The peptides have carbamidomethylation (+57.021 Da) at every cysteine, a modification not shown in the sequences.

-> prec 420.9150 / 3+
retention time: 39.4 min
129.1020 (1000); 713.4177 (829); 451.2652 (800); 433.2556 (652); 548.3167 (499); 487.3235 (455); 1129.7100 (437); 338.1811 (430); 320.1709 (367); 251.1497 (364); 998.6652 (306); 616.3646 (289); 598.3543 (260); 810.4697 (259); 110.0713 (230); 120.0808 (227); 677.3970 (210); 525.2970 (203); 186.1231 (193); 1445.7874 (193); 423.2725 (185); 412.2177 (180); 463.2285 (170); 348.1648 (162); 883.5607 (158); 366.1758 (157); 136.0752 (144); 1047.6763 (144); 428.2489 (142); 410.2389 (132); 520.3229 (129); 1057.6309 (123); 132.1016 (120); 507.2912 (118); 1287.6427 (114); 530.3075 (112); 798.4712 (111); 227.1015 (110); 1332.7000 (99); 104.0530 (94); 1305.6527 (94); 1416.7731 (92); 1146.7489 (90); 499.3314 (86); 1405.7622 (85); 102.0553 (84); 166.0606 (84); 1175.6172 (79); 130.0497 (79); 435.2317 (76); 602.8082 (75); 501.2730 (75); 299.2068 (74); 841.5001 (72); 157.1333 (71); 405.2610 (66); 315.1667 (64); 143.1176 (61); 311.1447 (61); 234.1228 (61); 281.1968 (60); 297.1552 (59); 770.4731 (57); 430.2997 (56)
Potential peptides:
1) IHSLPPEGKLGI, confident, 99%
Modified residues: none
Chemical formula: C58H97N15O16
Calculated mass: 1259.7238 Da
Mass error: -0.5 ppm
Matched intensity: 55%
Bonds covered: 8 of 11
From protein: Cytochrome c oxidase subunit 8A, mitochondrial (COX8A, P10176)
Position in protein: 26-37
Species: Homo sapiens
Observed mass: 1259.723 Da
Stretches of unproven order: I1-H2, K9-G11
Peak identities:
102.0553: Imm-E
110.0713: Imm-H
132.1016: y1
186.1231: int GK
227.1015: int PE
251.1497: b2
297.1552: int EGK-H2O
299.2068: int GKL
315.1667: int EGK
320.1709: b3-H2O
338.1811: b3
412.2177: int PEGK
423.2725: a4
428.2489: int EGKL
430.2997: y4
433.2556: b4-H2O
435.2317: int HSLP
451.2652: b4
487.3235: y5
520.3229: a5
530.3075: b5-H2O
548.3167: b5
598.3543: y6-H2O
616.3646: y6
713.4177: y7
810.4697: y8

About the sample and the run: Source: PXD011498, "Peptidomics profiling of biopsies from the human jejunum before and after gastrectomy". The sample comes from Homo sapiens. Sample conditions: material: jejunum biopsy tissue; extract: peptides, guanidine HCl homogenate, acetonitrile precipitation, HLB solid phase extraction, reduced and alkylated. The peptides were measured without protease digestion. These spectra were measured on Q Exactive.